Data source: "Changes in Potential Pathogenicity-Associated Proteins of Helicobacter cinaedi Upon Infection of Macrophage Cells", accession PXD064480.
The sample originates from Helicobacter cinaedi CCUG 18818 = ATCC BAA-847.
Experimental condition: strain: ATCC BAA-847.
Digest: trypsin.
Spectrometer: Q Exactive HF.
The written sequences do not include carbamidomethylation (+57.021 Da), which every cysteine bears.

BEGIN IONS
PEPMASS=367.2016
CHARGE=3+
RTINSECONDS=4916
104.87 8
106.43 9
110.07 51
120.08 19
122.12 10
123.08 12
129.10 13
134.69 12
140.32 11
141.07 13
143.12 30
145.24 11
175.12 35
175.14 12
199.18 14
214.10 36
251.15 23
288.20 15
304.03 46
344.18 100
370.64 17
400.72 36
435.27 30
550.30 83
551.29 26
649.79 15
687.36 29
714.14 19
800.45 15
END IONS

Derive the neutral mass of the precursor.
1098.583 Da, which is the difference m/z − 1.00728 multiplied by 3.

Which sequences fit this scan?
EGILHDFIR [firm, 99%]

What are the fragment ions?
{"175.12": "y1", "288.20": "y2", "435.27": "y3", "687.36": "y5", "344.18": "y5^2+", "800.45": "y6", "400.72": "y6^2+", "550.30": "b5", "251.15": "LH internal", "110.07": "Imm-H", "120.08": "Imm-F"}